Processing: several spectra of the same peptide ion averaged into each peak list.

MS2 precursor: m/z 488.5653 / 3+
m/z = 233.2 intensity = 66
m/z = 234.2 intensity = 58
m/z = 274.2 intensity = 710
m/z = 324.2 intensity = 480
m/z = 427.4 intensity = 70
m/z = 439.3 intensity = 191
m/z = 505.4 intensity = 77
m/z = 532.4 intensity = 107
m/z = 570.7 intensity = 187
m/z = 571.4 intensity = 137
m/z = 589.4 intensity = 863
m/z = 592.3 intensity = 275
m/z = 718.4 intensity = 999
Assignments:
y2 274.2
y4 589.4
y5 718.4
y9^2+ 570.7
b2 324.2
y8-H2O^2+ 505.4
Likeliest peptide: WHIDGHEWEVR (90%)
Order taken from the database: W1-H2, I3-H6, W8-E9, V10-R11

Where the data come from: The sample was taken from Zea mays. The method of fragmentation was HCD. Fragment tolerance: 0.5 m/z.